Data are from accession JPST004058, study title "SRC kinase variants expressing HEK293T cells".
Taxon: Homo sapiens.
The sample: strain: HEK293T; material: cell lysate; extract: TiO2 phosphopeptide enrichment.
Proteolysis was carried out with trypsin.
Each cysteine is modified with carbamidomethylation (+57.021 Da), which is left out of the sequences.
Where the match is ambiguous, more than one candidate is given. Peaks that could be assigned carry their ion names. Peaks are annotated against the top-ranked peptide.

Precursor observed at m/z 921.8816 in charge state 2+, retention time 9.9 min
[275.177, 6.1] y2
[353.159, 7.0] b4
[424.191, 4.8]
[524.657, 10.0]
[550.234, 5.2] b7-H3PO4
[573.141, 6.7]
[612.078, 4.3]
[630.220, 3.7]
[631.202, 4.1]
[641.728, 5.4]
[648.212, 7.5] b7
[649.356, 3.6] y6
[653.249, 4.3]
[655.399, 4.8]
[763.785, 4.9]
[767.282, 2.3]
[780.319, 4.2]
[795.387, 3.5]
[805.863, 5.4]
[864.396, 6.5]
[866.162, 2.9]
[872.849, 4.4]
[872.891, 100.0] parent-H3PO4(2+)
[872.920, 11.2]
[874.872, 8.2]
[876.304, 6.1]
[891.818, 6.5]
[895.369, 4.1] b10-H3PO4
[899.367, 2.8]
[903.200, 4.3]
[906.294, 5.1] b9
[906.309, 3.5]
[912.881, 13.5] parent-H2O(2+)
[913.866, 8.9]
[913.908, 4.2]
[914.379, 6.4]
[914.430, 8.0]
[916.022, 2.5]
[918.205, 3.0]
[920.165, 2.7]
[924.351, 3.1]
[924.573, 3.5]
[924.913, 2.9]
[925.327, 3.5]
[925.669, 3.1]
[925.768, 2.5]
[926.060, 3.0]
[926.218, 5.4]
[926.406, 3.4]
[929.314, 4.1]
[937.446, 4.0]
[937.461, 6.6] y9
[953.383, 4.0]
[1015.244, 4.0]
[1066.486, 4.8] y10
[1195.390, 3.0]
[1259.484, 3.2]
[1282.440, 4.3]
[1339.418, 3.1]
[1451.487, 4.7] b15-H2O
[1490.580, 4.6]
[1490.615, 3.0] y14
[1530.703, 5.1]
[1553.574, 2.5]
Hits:
* HSAGS[+79.9663]GAEESNSSSTVQK, 0.85
* anything else, 0.15
Modifications: phosphorylation on S5; Molecular formula: C68H112N23O35P; Calculated monoisotopic mass: 1841.7429 Da; Error: +3.1 ppm; Explained intensity: 42%; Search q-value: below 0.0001; Protein: UPF0688 protein C1orf174 (C1orf174, Q8IYL3); Protein positions: 144-161